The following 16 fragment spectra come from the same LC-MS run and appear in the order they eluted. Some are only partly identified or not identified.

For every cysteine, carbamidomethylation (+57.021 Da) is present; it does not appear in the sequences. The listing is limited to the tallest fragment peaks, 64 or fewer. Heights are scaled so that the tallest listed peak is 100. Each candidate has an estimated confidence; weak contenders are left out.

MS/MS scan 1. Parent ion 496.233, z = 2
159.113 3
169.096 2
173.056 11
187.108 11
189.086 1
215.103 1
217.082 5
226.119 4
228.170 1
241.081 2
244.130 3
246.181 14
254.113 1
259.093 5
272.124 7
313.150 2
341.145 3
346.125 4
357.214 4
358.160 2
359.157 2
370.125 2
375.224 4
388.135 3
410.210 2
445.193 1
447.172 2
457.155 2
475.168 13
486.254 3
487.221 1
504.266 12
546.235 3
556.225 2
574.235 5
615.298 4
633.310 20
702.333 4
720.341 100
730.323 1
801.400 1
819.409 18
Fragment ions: 246.18 (y2 +VK) | 375.22 (y3 +E) | 504.27 (y4 +E) | 633.31 (y5 +E) | 720.34 (y6 +S) | 819.41 (y7 +V) | 410.21 (y7(2+)) | 173.06 (b2 +GD) | 272.12 (b3 +V) | 359.16 (b4 +S) | 228.17 (y2-H2O) | 357.21 (y3-H2O) | 486.25 (y4-H2O) | 615.30 (y5-H2O) | 702.33 (y6-H2O) | 801.40 (y7-H2O) | 254.11 (b3-H2O) | 341.15 (b4-H2O) | 244.13 (a3) | 159.11 (int. VS-CO) | 169.10 (int. VS-H2O) | 187.11 (int. VS) | 189.09 (int. SE-CO) | 215.10 (int. DV) | 217.08 (int. SE) | 241.08 (int. EE-H2O) | 259.09 (int. EE) | 346.13 (int. SEE) | 358.16 (int. EEV) | 370.13 (int. EEE-H2O) | 388.14 (int. EEE) | 445.19 (int. VSEE) | 475.17 (int. SEEE)
ID: GDVSEEEVK, probability 99%
Neutral mass: 990.451 Da

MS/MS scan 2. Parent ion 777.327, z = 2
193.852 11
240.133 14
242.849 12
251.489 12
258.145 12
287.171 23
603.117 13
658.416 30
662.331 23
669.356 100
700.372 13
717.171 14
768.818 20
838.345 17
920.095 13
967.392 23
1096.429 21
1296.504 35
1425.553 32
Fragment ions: 838.35 (y6) | 967.39 (y7 +E) | 1096.43 (y8 +E) | 1296.50 (y10 +AE) | 1425.55 (y11 +E) | 258.15 (b2 +KE) | 240.13 (b2-H2O) | 768.82 (prec-NH3(2+))
ID: KEAEEELCECEK, probability 90%
Neutral mass: 1552.639 Da

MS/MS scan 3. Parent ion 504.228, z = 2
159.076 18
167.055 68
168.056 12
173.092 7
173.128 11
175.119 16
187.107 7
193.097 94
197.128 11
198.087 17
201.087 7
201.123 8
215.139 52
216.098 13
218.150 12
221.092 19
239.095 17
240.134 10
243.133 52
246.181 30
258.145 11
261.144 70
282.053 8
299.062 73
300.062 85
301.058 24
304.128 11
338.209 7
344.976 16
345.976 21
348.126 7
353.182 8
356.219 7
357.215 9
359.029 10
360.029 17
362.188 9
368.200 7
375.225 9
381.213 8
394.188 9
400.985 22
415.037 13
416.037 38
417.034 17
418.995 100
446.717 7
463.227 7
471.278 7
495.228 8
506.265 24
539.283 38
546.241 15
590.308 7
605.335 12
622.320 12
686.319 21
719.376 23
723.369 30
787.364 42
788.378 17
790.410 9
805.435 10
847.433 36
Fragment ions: 218.15 (y2 +AK) | 381.21 (y3 +Y) | 539.28 (y5 +GT) | 686.32 (y6 +M[Oxidation]) | 787.36 (y7 +T) | 394.19 (y7(2+)) | 221.09 (b2 +GY) | 201.12 (y2-NH3) | 622.32 (y6-CH4SO) | 723.37 (y7-CH4SO) | 362.19 (y7-CH4SO(2+)) | 304.13 (b3-H2O) | 193.10 (a2) | 495.23 (prec-H2O(2+))
ID: GYTM[Oxidation]GTYAK, probability 99%
Neutral mass: 1006.441 Da

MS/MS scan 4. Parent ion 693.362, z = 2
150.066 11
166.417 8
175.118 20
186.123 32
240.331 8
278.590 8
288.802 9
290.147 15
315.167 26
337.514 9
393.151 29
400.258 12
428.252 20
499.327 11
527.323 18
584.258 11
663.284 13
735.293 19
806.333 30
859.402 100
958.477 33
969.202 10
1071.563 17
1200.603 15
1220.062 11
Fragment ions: 663.28 (y5) | 859.40 (y7 +PV) | 958.48 (y8 +V) | 1071.56 (y9 +I) | 1200.60 (y10 +E) | 186.12 (b2 +GK) | 315.17 (b3 +E) | 428.25 (b4 +I) | 527.32 (b5 +V) | 400.26 (a4) | 499.33 (a5) | 584.26 (int. PVEEE)
ID: GKEIVPVEEEEK, probability 90%
Neutral mass: 1384.709 Da

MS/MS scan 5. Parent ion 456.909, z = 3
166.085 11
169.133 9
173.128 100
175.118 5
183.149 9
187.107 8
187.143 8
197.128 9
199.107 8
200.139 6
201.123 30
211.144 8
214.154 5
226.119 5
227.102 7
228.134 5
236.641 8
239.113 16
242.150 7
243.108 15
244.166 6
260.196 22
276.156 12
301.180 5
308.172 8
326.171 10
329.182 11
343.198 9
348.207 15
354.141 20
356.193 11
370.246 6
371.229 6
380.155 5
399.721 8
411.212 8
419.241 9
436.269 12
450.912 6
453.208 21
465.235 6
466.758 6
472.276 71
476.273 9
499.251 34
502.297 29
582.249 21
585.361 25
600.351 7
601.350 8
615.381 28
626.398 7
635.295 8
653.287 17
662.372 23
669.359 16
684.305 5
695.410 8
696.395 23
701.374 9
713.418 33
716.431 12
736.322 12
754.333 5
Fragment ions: 260.20 (y2 +IK) | 502.30 (y4 +NQ) | 615.38 (y5 +L) | 716.43 (y6 +T) | 239.11 (b2 +TH) | 354.14 (b3 +D) | 453.21 (b4 +V) | 582.25 (b5 +E) | 653.29 (b6 +A) | 754.33 (b7 +T) | 370.25 (y3-H2O) | 371.23 (y3-NH3) | 736.32 (b7-H2O) | 329.18 (int. TLN) | 356.19 (int. LNQ)
ID: THDVEATLNQIK, probability 99%
Neutral mass: 1367.705 Da

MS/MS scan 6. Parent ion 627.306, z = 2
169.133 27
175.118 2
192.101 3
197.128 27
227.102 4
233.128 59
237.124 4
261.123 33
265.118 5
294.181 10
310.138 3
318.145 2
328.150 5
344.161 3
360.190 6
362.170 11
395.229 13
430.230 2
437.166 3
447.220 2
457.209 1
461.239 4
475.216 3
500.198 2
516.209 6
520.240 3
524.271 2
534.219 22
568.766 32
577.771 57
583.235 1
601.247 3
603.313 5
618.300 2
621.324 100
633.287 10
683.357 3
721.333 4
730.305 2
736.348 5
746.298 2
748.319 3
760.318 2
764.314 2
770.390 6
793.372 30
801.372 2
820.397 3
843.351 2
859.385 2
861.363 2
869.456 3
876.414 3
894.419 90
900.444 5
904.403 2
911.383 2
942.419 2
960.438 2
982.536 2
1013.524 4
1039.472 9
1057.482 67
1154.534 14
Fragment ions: 294.18 (y2 +FK) | 395.23 (y3 +T) | 524.27 (y4 +E) | 621.32 (y5 +P) | 736.35 (y6 +D) | 793.37 (y7 +G) | 894.42 (y8 +T) | 1057.48 (y9 +Y) | 1154.53 (y10 +P) | 577.77 (y10(2+)) | 197.13 (b2 +VP) | 360.19 (b3 +Y) | 461.24 (b4 +T) | 633.29 (b6 +GD) | 859.39 (b8 +PE) | 960.44 (b9 +T) | 603.31 (y5-H2O) | 876.41 (y8-H2O) | 1039.47 (y9-H2O) | 520.24 (y9-H2O(2+)) | 568.77 (y10-H2O(2+)) | 942.42 (b9-H2O) | 169.13 (a2) | 618.30 (prec-H2O(2+)) | 227.10 (int. PE) | 233.13 (int. PY-CO) | 237.12 (int. YT-CO) | 261.12 (int. PY) | 265.12 (int. YT) | 310.14 (int. PET-H2O) | 328.15 (int. PET) | 344.16 (int. PYT-H2O) | 362.17 (int. PYT) | 437.17 (int. YTGD) | 475.22 (int. PETF) | 534.22 (int. PYTGD)
ID: VPYTGDPETFK, probability 99%
Neutral mass: 1252.597 Da
Probable co-eluting peptide: EAVREDTVLVSIGHSNR [z=3] - 175.12 (y1) | 683.36 (y6) | 770.39 (y7) | 801.37 (b7) | 869.46 (y8) | 900.44 (b8) | 982.54 (y9) | 1013.52 (b9)

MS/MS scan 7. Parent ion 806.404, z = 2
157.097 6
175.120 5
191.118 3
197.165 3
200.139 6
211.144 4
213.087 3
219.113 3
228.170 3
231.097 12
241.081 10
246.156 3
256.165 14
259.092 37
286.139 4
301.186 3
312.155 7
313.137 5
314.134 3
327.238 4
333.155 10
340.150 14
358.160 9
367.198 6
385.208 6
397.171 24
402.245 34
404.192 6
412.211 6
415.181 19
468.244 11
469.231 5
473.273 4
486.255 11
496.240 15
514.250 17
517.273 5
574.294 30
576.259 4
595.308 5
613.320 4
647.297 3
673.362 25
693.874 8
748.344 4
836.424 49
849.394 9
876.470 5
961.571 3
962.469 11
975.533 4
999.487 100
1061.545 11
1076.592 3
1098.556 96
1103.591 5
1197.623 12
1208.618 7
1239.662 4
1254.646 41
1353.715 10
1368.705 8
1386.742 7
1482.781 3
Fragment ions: 576.26 (y5) | 647.30 (y6 +A) | 748.34 (y7 +T) | 849.39 (y8 +T) | 962.47 (y9 +I) | 1061.55 (y10 +V) | 1208.62 (y11 +F) | 219.11 (b2 +AF) | 333.16 (b3 +N) | 404.19 (b4 +A) | 191.12 (a2)
ID: AFNAFVITTAGNEEK, probability 90%
Neutral mass: 1610.793 Da

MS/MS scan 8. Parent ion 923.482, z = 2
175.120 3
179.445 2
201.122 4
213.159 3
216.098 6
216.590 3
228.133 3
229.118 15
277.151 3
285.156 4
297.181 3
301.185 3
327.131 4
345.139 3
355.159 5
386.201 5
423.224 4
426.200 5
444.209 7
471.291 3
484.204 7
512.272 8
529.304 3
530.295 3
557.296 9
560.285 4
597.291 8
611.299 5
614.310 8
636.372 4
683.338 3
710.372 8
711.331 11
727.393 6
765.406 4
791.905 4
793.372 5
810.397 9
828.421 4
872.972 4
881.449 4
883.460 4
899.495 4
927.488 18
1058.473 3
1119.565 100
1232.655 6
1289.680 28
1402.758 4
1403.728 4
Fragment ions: 636.37 (y5) | 765.41 (y6 +E) | 1119.57 (y9 +PQE) | 560.29 (y9(2+)) | 1232.66 (y10 +I) | 1289.68 (y11 +G) | 1402.76 (y12 +I) | 229.12 (b2 +VE) | 444.21 (b4 +TN) | 557.30 (b5 +I) | 614.31 (b6 +G) | 727.39 (b7 +I) | 426.20 (b4-H2O) | 597.29 (b6-NH3) | 710.37 (b7-NH3) | 201.12 (a2) | 213.16 (int. LV) | 216.10 (int. TN) | 228.13 (int. NI) | 285.16 (int. NIG) | 327.13 (int. ETN-H2O) | 345.14 (int. ETN) | 355.16 (int. PQE) | 386.20 (int. TNIG) | 484.20 (int. PQEE) | 711.33 (int. PQEENL)
ID: VETNIGIPQEENLVYK, probability 90%
Neutral mass: 1844.949 Da

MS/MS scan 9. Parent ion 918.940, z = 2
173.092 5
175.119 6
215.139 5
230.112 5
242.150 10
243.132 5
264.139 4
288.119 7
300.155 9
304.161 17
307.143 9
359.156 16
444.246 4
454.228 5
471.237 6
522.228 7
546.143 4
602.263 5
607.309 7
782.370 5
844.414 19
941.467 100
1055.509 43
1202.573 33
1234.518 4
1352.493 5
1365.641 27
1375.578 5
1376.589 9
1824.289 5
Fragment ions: 175.12 (y1 +R) | 304.16 (y2 +E) | 844.41 (y7) | 941.47 (y8 +P) | 471.24 (y8(2+)) | 1055.51 (y9 +N) | 1202.57 (y10 +F) | 1365.64 (y11 +Y) | 173.09 (b2 +AT) | 230.11 (b3 +G) | 359.16 (b4 +E) | 782.37 (b7 +IYF) | 454.23 (b5-H2O) | 215.14 (int. EI-CO) | 243.13 (int. EI) | 288.12 (int. TGE) | 300.16 (int. GEI)
ID: ATGEIYFNPPTNLDER, probability 99%
Neutral mass: 1835.865 Da

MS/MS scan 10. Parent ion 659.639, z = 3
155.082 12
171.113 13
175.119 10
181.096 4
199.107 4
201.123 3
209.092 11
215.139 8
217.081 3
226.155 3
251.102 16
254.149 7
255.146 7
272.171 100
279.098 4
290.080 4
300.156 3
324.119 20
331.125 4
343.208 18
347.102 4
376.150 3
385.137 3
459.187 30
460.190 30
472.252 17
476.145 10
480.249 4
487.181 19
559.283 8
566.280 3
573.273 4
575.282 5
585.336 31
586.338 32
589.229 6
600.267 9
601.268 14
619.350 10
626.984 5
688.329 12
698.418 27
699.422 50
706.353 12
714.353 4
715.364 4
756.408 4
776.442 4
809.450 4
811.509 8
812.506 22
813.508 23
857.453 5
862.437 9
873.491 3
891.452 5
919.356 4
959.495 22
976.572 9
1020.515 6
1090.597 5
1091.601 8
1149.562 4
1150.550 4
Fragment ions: 175.12 (y1 +R) | 272.17 (y2 +P) | 559.28 (y5 +TAD) | 706.35 (y6 +F) | 862.44 (y8 +GV) | 959.50 (y9 +P) | 480.25 (y9(2+)) | 347.10 (b3 +ADC) | 476.15 (b4 +E) | 589.23 (b5 +I) | 919.36 (b8 +NTD) | 255.15 (y2-NH3) | 254.15 (int. VPG) | 331.13 (int. NTD)
ID: ADCEINTDVPGVFTADPR, probability 99%
Neutral mass: 1975.895 Da

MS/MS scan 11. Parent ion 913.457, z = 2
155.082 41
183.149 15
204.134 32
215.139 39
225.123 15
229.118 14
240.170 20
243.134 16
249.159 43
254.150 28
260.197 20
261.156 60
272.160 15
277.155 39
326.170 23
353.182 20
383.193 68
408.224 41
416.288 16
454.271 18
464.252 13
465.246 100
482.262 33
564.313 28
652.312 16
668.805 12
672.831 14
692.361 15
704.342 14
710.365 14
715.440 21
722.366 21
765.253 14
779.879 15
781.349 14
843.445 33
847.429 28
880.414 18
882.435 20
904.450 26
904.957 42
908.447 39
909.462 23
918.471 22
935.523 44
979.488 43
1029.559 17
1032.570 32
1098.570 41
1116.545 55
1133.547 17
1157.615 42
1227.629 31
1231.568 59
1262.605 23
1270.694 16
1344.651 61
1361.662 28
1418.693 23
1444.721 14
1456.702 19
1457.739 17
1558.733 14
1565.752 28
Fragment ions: 204.13 (y2 +GK) | 261.16 (y3 +G) | 408.22 (y4 +F) | 465.25 (y5 +G) | 564.31 (y6 +V) | 908.45 (y9 +TNE) | 979.49 (y10 +A) | 1116.55 (y11 +H) | 1231.57 (y12 +D) | 1344.65 (y13 +L) | 672.83 (y13(2+)) | 722.37 (y14(2+) +V) | 1558.73 (y15 +D) | 779.88 (y15(2+)) | 155.08 (b2 +GP) | 383.19 (b4 +ID) | 482.26 (b5 +V) | 710.37 (b7 +LD) | 847.43 (b8 +H) | 918.47 (b9 +A) | 1133.55 (b11 +TN) | 1262.61 (b12 +E) | 1361.66 (b13 +V) | 1418.69 (b14 +G) | 1565.75 (b15 +F) | 464.25 (b5-H2O) | 692.36 (b7-H2O) | 240.17 (a3) | 904.45 (prec-H2O(2+)) | 229.12 (int. ID) | 326.17 (int. PID) | 904.96 (prec-H2O(2+) 13C)
ID: GPIDVLDHATNEVGFGGK, probability 99%
Neutral mass: 1824.899 Da

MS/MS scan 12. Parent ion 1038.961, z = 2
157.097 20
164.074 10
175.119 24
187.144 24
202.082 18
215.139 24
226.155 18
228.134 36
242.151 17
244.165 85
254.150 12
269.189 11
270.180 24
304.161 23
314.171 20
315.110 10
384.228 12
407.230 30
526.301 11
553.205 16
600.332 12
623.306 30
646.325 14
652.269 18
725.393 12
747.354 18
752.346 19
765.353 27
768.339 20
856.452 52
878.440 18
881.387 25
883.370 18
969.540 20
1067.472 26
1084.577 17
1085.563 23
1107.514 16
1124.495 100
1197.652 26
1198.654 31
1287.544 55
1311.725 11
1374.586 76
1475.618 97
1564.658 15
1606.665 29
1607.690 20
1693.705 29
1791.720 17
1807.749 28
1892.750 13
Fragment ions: 244.17 (y2 +PK) | 407.23 (y3 +Y) | 623.31 (y5 +SE) | 752.35 (y6 +E) | 881.39 (y7 +E) | 1067.47 (y8 +W) | 1124.50 (y9 +G) | 1287.54 (y10 +Y) | 1374.59 (y11 +S) | 1475.62 (y12 +T) | 1606.67 (y13 +M) | 1693.71 (y14 +S) | 1807.75 (y15 +N) | 157.10 (b2 +GV) | 270.18 (b3 +I) | 384.23 (b4 +N) | 226.16 (y2-H2O) | 202.08 (int. NS) | 228.13 (int. IN)
ID: GVINSMTSYGWEESEYPK, probability 99%
Neutral mass: 2075.907 Da

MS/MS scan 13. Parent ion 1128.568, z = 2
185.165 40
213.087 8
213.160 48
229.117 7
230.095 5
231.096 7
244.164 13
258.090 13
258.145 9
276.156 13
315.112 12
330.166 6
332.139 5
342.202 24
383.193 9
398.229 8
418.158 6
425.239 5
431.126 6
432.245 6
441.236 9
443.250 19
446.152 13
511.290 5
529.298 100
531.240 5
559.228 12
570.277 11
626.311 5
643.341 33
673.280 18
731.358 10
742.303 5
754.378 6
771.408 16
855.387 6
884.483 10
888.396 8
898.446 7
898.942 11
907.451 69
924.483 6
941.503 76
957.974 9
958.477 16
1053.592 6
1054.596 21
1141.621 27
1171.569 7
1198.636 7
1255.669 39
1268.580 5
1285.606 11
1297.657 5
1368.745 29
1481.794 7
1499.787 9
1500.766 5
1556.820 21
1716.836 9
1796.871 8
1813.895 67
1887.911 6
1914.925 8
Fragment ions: 276.16 (y2 +EK) | 432.25 (y4 +GV) | 529.30 (y5 +P) | 643.34 (y6 +N) | 884.48 (y8 +LQ) | 941.50 (y9 +G) | 1054.60 (y10 +I) | 1141.62 (y11 +S) | 1255.67 (y12 +N) | 1368.75 (y13 +L) | 1499.79 (y14 +M) | 1556.82 (y15 +G) | 1716.84 (y16 +C) | 1813.90 (y17 +P) | 907.45 (y17(2+)) | 1914.93 (y18 +T) | 957.97 (y18(2+)) | 213.16 (b2 +IV) | 342.20 (b3 +E) | 443.25 (b4 +T) | 888.40 (b8) | 258.15 (y2-H2O) | 511.29 (y5-H2O) | 626.31 (y6-NH3) | 754.38 (y7-NH3) | 924.48 (y9-NH3) | 1796.87 (y17-NH3) | 898.45 (y17-H2O(2+)) | 898.94 (y17-NH3(2+)) | 425.24 (b4-H2O) | 185.17 (a2) | 213.09 (int. ET-H2O) | 229.12 (int. VE) | 230.10 (int. PC-CO) | 231.10 (int. ET) | 258.09 (int. PC) | 315.11 (int. PCG) | 330.17 (int. VET) | 383.19 (int. PGVE) | 446.15 (int. PCGM) | 673.28 (int. PCGMLN) | 958.48 (y18(2+) 13C)
ID: IVETPCGMLNSIGLQNPGVEK, probability 99%
Neutral mass: 2255.121 Da

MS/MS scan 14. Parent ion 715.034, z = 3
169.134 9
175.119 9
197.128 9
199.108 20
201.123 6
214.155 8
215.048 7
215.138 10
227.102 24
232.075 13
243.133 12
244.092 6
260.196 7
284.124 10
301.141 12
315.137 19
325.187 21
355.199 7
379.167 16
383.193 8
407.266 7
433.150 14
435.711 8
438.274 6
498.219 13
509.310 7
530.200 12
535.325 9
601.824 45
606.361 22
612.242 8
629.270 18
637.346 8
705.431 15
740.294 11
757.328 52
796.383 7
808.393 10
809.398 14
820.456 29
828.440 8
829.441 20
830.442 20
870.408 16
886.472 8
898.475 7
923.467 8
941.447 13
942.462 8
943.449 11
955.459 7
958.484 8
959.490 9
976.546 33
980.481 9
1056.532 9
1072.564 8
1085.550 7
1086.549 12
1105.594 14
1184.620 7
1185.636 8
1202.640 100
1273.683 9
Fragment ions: 260.20 (y2 +IK) | 407.27 (y3 +F) | 535.33 (y4 +Q) | 606.36 (y5 +A) | 705.43 (y6 +V) | 820.46 (y7 +D) | 976.55 (y9 +GV) | 1105.59 (y10 +E) | 1202.64 (y11 +P) | 601.82 (y11(2+)) | 1273.68 (y12 +A) | 637.35 (y12(2+)) | 232.08 (b2 +AC) | 433.15 (b4 +SN) | 530.20 (b5 +P) | 629.27 (b6 +V) | 757.33 (b7 +Q) | 870.41 (b8 +I) | 941.45 (b9 +A) | 1184.62 (y11-H2O) | 612.24 (b6-NH3) | 740.29 (b7-NH3) | 169.13 (int. PV-CO) | 197.13 (int. PV) | 199.11 (int. PE-CO) | 227.10 (int. PE) | 284.12 (int. PEG) | 325.19 (int. PVQ) | 383.19 (int. PEGV) | 438.27 (int. PVQI) | 498.22 (int. PEGVD) | 509.31 (int. PVQIA)
ID: ACSNPVQIAPEGVDVAQFIK, probability 99%
Neutral mass: 2142.080 Da

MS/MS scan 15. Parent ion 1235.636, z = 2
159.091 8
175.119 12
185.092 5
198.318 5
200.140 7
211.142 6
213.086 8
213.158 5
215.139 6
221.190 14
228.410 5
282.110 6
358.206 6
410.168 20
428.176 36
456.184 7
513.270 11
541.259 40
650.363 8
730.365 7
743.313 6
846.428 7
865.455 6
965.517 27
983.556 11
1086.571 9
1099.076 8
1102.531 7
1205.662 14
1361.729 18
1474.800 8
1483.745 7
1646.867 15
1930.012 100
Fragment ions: 175.12 (y1 +R) | 650.36 (y6) | 1205.66 (y11) | 1361.73 (y13 +GV) | 1474.80 (y14 +L) | 1646.87 (y16 +GD) | 1930.01 (y18 +PW) | 965.52 (y18(2+)) | 213.09 (b2 +DP) | 428.18 (b4 +SQ) | 541.26 (b5 +I) | 282.11 (b3-H2O) | 410.17 (b4-H2O) | 185.09 (a2) | 211.14 (int. IP) | 213.16 (int. VI) | 456.18 (int. PWGD) | 159.09 (imm(W))
ID: DPSQIPWGDLGVDVVIEATGVFR, probability 90%
Neutral mass: 2469.257 Da

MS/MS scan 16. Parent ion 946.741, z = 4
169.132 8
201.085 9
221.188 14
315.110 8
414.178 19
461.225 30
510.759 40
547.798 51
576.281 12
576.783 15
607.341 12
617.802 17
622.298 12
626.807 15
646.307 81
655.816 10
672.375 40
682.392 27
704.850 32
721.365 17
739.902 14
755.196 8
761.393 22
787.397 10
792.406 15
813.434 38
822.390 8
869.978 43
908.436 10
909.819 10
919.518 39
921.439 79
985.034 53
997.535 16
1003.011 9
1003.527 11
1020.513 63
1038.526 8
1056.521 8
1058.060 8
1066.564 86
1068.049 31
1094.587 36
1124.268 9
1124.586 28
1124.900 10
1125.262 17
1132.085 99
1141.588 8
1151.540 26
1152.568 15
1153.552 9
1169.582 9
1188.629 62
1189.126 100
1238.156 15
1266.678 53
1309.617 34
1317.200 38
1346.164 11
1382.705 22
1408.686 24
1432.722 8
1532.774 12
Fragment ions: 672.38 (y6) | 787.40 (y7 +D) | 997.54 (y9 +PL) | 1094.59 (y10 +P) | 547.80 (y10(2+)) | 682.39 (y12(2+) +RI) | 739.90 (y13(2+) +D) | 813.43 (y14(2+) +F) | 869.98 (y15(2+) +L) | 919.52 (y16(2+) +V) | 985.03 (y17(2+) +M) | 1066.56 (y18(2+) +Y) | 1132.09 (y19(2+) +M) | 1188.63 (y20(2+) +I) | 1238.16 (y21(2+) +V) | 1266.68 (y22(2+) +G) | 1317.20 (y23(2+) +T) | 1382.71 (y24(2+) +M) | 414.18 (b4) | 721.37 (b7 +PPI) | 792.41 (b8 +A) | 921.44 (b9 +E) | 1020.51 (b10 +V) | 1151.54 (b11 +M) | 1309.62 (b13 +TG) | 1408.69 (b14 +V) | 1058.06 (y18-NH3(2+)) | 169.13 (a2) | 201.09 (int. AE) | 315.11 (int. GCP) | 607.34 (int. PPIAEV) | 1189.13 (y20(2+) 13C)
ID: PVGCPPIAEVMTGVIMYMVLFDRIPPLDSQGRPK, probability 35% / VPGCPPIAEVMTGVIMYMVLFDRIPPLDSQGRPK, probability 35%
The peaks leave doubt about the order of one residue pair.
Neutral mass: 3782.935 Da

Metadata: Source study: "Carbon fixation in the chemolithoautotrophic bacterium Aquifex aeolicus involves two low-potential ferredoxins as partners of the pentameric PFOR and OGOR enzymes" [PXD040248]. Sample organism: Aquifex aeolicus. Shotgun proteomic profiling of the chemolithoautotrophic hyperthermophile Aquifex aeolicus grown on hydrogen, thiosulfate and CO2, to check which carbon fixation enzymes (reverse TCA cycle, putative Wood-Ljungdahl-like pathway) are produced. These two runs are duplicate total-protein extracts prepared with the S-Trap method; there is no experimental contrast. Experimental condition: strain: VF5; material: cells; medium: SME mineral medium with thiosulfate under H2/CO2; time: late exponential phase; extract: total protein extract (5% SDS), S-Trap digestion. Proteins were proteolysed with trypsin. These are HCD spectra acquired on Q Exactive.